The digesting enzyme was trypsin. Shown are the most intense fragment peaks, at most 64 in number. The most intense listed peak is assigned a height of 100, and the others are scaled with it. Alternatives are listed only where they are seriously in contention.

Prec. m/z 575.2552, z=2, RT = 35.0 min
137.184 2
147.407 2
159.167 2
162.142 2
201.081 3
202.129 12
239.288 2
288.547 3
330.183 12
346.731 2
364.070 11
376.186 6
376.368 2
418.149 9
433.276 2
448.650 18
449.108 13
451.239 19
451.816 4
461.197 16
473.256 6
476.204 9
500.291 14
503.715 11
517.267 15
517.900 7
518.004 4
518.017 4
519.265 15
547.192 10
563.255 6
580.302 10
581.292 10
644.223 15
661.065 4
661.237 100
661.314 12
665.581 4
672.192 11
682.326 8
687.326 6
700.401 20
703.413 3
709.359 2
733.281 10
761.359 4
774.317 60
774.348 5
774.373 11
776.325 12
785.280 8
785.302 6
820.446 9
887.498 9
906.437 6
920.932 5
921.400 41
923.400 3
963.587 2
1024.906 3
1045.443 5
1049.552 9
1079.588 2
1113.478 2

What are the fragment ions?
418.149 y2 +Y(+79.97)R, 547.192 y3 +E, 661.237 y4 +N, 774.317 y5 +I, 461.197 y6 2+ +F, 376.186 b3 +DLF

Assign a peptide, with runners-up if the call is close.
DLFINEY(+79.97)R
ID confidence: confident, 99%

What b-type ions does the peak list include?
b3.

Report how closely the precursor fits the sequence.
The mass error is +4.8 ppm, as the calculated m/z is 575.2524.